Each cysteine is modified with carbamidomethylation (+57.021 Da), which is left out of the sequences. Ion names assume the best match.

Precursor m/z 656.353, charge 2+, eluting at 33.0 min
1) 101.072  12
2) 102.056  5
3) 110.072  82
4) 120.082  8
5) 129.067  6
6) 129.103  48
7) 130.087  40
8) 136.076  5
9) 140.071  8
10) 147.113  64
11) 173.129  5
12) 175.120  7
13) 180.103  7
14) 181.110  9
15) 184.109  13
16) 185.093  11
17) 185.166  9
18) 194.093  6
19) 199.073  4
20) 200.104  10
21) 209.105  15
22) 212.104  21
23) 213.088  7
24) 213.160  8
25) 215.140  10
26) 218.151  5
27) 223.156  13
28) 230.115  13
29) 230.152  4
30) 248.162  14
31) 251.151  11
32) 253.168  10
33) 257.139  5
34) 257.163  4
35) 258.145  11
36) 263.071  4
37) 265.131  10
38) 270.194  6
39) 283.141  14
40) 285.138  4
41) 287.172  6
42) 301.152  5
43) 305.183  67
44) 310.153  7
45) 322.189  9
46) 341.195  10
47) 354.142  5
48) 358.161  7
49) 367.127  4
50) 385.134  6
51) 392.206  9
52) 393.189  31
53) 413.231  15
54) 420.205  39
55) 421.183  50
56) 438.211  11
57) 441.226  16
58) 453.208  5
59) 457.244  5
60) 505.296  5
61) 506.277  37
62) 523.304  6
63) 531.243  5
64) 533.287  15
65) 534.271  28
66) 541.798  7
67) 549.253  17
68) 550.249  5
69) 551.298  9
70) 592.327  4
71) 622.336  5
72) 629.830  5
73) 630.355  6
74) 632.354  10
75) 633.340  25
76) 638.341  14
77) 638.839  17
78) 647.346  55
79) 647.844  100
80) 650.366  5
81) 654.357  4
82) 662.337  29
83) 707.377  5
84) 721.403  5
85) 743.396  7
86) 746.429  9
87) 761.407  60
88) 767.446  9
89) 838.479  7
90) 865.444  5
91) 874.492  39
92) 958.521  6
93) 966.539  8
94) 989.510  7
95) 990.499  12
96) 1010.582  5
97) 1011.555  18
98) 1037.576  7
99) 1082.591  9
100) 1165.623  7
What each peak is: 147.113 y1 +K; 248.162 y2 +T; 305.183 y3 +G; 420.205 y4 +D; 549.253 y5 +E; 662.337 y6 +L; 761.407 y7 +V; 874.492 y8 +I; 1011.555 y9 +H; 506.277 y9^2; 1082.591 y10 +A; 541.798 y10^2; 592.327 y11^2 +T; 230.115 b2 +QT; 301.152 b3 +A; 438.211 b4 +H; 551.298 b5 +I; 650.366 b6 +V; 129.103 y1-H2O; 130.087 y1-NH3; 230.152 y2-H2O; 287.172 y3-H2O; 531.243 y5-H2O; 743.396 y7-H2O; 1165.623 y11-H2O; 212.104 b2-H2O; 213.088 b2-NH3; 283.141 b3-H2O; 421.183 b4-NH3; 533.287 b5-H2O; 534.271 b5-NH3; 632.354 b6-H2O; 633.340 b6-NH3; 746.429 b7-NH3; 989.510 b9-H2O; 990.499 b9-NH3; 101.072 a1; 523.304 a5; 647.346 parent-H2O^2; 647.844 parent-NH3^2; 181.110 int(AH-CO); 185.166 int(IV-CO); 209.105 int(AH); 213.160 int(IV); 223.156 int(HI-CO); 251.151 int(HI); 310.153 int(TAH); 322.189 int(AHI); 358.161 int(LED); 102.056 E immonium; 110.072 H immonium
ID: QTAHIVLEDGTK (99%)
PTMs: none; Calculated monoisotopic mass: 1310.6830 Da; Intensity explained: 74%; Protein: Carbamoyl-phosphate synthase [ammonia], mitochondrial (CPS1, P31327)

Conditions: Organism(s): Homo sapiens. Recorded for this sample: method: Q Exactive, LC-MS/MS. Fragmentation by HCD.